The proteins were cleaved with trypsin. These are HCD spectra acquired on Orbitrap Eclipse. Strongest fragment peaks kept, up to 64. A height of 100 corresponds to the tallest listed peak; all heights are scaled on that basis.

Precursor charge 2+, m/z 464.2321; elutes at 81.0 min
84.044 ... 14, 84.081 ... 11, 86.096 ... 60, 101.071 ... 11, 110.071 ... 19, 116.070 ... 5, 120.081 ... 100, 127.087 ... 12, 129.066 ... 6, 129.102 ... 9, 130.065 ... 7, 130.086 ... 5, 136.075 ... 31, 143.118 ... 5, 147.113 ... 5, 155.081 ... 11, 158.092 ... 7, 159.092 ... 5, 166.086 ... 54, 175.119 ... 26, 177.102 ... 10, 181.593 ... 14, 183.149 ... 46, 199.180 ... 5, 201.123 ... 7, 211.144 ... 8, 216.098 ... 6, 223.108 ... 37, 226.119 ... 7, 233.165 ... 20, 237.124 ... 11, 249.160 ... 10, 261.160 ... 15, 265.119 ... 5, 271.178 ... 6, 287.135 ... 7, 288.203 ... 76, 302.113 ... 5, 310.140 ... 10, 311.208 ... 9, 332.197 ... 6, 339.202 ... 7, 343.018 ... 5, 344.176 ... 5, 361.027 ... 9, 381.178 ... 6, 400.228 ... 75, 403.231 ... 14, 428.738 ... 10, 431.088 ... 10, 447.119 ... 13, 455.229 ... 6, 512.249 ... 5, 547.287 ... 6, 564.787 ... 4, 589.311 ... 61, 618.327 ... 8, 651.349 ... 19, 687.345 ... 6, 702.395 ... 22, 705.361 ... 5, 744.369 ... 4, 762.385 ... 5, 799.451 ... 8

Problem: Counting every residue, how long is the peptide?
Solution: The peptide has 9 residues.

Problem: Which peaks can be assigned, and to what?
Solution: y1 166.086, y2 223.108, y3 310.140, y4 381.178, b2 261.160, b3 332.197, b5 547.287, b6 618.327, b7 705.361, b8 762.385, b7-H2O 687.345, b8-H2O 744.369, a2 233.165, precursor-H2O^2+ 455.229, internal ASG 216.098, internal ASQ 287.135, imm(Q-NH3) 84.044, imm(L/I) 86.096, imm(Q) 101.071, imm(F) 120.081

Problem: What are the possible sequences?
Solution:
- IFASQASGF (99%)

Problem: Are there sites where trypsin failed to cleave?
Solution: Missed sites: 0.

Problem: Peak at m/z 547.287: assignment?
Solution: Peak at m/z 547.287, assigned b5: the first 5 residues (IFASQ), charge 1+.